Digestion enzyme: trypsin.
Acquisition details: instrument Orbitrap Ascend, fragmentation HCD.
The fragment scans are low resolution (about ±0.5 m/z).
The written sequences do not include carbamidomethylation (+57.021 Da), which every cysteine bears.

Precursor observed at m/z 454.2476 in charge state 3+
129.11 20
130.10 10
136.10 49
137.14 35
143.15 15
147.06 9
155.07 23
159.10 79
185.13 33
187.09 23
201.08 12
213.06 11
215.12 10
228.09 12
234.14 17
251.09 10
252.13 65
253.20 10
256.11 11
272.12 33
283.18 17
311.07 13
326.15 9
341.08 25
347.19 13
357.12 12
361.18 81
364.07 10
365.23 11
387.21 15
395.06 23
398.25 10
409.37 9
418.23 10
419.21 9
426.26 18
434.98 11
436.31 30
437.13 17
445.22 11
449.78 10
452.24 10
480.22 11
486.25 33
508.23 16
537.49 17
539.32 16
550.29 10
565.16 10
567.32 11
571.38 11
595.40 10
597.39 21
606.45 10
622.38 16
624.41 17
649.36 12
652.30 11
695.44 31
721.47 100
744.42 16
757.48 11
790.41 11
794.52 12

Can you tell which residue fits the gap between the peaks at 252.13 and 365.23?
That is a gap of 113.10, so it matches leucine or isoleucine (L/I) (residue mass 113.08).

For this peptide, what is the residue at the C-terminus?
K, lysine.

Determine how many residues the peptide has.
A total of 14 residues.

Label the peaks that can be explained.
  155.07 y1+
  252.13 y2+
  365.23 y3+
  436.31 y4+
  622.38 y6+
  187.09 b2+
  395.06 b4+
  508.23 b5+
  565.16 b6+
  283.18 b6++
  652.30 b7+
  234.14 y2-H2O+
  347.19 y3-H2O+
  361.18 b8-H2O++
  159.10 a2+
  480.22 a5+
  418.23 y4-H2O+ or y9-H2O++

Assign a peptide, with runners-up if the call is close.
ADAHLGSSSVALPK[Label:13C(6)15N(2)]
Assignment confidence: 0.99

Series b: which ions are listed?
b2, b4, b5, b6 and b7.

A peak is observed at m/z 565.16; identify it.
m/z 565.16 is identified as b6+, representing the first 6 residues (ADAHLG), charge 1+.

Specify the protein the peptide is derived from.
Torsin-1A-interacting protein 2 (TOR1AIP2, Q8NFQ8), residues 128 to 141.